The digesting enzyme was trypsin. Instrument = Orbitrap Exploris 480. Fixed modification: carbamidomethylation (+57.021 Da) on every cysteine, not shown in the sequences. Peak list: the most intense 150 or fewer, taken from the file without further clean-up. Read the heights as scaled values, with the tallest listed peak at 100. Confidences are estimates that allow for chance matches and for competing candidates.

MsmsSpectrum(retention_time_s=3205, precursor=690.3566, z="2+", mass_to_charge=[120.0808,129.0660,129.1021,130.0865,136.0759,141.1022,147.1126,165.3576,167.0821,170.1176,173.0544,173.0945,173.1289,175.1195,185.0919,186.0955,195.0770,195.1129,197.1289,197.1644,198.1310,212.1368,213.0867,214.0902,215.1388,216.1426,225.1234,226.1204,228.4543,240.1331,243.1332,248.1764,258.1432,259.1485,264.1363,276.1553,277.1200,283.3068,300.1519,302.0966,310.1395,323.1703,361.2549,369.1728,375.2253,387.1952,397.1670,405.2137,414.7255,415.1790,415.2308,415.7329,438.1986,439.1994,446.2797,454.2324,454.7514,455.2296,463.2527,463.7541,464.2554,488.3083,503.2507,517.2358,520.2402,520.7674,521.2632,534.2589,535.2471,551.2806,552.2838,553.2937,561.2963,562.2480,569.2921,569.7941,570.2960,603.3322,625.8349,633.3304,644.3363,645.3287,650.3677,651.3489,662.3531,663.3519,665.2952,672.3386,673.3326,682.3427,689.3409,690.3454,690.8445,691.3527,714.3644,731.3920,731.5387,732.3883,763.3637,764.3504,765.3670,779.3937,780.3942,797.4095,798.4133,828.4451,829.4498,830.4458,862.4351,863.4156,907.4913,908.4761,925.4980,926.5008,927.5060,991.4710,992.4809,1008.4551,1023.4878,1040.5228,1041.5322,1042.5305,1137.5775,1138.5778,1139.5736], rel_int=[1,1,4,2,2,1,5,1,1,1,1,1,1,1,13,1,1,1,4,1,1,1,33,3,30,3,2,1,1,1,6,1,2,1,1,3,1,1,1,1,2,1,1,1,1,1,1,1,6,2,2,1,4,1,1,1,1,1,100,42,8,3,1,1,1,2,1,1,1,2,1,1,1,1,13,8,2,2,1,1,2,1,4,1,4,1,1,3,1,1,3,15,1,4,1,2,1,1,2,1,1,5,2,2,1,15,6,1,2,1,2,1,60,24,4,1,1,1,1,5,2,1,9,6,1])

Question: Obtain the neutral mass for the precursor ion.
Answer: It is 1378.699 Da, since (m/z − 1.00728) × 2 gives that value.

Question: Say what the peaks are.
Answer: 147.1126 y1, 276.1553 y2, 375.2253 y3, 488.3083 y4, 603.3322 y5, 731.3920 y6, 828.4451 y7, 414.7255 y7²⁺, 925.4980 y8, 463.2527 y8²⁺, 1040.5228 y9, 520.7674 y9²⁺, 1137.5775 y10, 569.2921 y10²⁺, 625.8349 y11²⁺, 243.1332 b2, 129.1021 y1-H2O, 130.0865 y1-NH3, 258.1432 y2-H2O, 714.3644 y6-NH3, 907.4913 y8-H2O, 908.4761 y8-NH3, 225.1234 b2-H2O, 534.2589 b5-H2O, 215.1388 a2, 185.0919 int. PD-CO, 195.1129 int. PP, 213.0867 int. PD, 226.1204 int. PQ, 310.1395 int. PDP, 323.1703 int. PPQ, 438.1986 int. DPPQ, 454.2324 int. PQDL, 535.2471 int. PDPPQ, 551.2806 int. PPQDL, 553.2937 int. PQDLV, 682.3427 int. PQDLVE, 186.0955 int. PD-CO+i, 214.0902 int. PD+i, 216.1426 a2+i, 259.1485 y2-H2O+i, 415.2308 y7²⁺+i, 415.7329 y7²⁺+2i, 439.1994 int. DPPQ+i, 463.7541 y8²⁺+i, 464.2554 y8²⁺+2i, 552.2838 int. PPQDL+i, 569.7941 y10²⁺+i, 570.2960 y10²⁺+2i, 829.4498 y7+i, 830.4458 y7+2i, 926.5008 y8+i, 927.5060 y8+2i, 1041.5322 y9+i, 1042.5305 y9+2i, 1138.5778 y10+i, 1139.5736 y10+2i

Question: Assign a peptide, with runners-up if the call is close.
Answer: EIPDPPQDLVEK
P(correct): 0.99
Runners-up: none close

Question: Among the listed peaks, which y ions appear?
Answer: y1, y2, y3, y4, y5, y6, y7, y8, y9, y10 and y11.

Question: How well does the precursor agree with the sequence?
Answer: By calculation the m/z is 690.3563, which means an error of +0.5 ppm.